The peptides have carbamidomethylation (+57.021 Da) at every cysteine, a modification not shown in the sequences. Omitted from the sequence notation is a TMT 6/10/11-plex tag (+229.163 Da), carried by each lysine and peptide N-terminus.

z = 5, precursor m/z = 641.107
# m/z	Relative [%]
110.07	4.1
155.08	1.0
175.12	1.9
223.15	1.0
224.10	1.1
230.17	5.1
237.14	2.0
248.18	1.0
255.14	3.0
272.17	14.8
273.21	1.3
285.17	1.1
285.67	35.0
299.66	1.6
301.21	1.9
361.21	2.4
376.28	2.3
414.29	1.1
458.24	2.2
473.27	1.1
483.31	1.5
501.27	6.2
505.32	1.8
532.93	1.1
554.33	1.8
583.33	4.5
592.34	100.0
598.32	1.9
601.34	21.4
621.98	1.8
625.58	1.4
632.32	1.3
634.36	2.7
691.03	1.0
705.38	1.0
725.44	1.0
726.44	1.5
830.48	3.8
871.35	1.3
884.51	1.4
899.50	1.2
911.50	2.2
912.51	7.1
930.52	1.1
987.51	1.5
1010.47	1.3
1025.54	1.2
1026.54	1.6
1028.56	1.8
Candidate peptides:
1. MAS[Phospho]PPPSGPPSAAHTPFHQS[Phospho]PVEEK - likely
2. MAS[Phospho]PPPSGPPSAAHT[Phospho]PFHQSPVEEK - long shot
The site of the modification is ambiguous.
Observed mass: 3200.499 Da
Assigned peaks (best match): 376.28 y1; 505.32 y2; 634.36 y3; 830.48 y5; 361.21 b1; 899.50 y6-H3PO4; 501.27 b3-H3PO4; 598.32 b4-H3PO4; 110.07 immonium H; 230.17 intact tag

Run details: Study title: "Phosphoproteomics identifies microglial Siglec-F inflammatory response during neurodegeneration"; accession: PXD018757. The sample was prepared from Mus musculus. The sample: method: TMT labelled, phosphopeptide enrichment, LC-MS/MS. The digesting enzyme was trypsin. Spectra were acquired by HCD fragmentation.